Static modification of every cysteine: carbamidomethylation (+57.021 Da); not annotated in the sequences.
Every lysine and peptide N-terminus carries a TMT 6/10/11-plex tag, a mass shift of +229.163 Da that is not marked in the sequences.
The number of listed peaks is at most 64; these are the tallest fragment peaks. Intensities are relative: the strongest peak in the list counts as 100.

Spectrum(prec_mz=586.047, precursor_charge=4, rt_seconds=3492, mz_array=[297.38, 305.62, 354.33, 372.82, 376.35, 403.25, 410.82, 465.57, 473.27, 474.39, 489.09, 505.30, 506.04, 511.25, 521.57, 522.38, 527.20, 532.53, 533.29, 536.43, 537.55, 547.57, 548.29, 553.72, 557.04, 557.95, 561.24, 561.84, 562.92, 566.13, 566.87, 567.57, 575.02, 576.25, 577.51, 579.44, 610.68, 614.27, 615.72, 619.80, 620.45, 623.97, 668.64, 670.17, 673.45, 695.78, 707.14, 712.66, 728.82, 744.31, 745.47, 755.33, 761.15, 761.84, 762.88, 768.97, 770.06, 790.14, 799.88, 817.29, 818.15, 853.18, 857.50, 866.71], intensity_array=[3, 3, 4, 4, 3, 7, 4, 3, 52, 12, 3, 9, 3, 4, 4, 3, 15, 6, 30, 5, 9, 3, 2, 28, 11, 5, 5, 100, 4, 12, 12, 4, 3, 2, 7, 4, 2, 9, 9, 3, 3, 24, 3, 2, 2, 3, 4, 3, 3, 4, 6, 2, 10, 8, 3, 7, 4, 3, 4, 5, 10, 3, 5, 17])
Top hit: RHS(ph)DFCGPSPAPLHPK
Match probability: 0.95
Mods: phosphorylation on S3
Formula: C95[13C]8H160N27[15N]2O29PS
Calculated mass: 2340.1604 Da
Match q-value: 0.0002
Species: Mus musculus
Measured neutral mass: 2340.159 Da
Annotated peaks: 376.35 is y1+, 473.27 is y2+, 474.39 is y2+ iso1, 505.30 is b2-H2O+, 557.04 is b6++, 561.84 is prec-H3PO4++++, 615.72 is y10++, 761.15 is b12-H3PO4++ or b11++, 866.71 is b13++

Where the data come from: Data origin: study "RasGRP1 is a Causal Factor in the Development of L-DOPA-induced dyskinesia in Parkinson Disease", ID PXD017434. Material from Mus musculus was analysed. The proteins underwent trypsin digestion. Data were collected with CID fragmentation on Orbitrap Fusion. The fragment scans are low resolution (about ±0.5 m/z).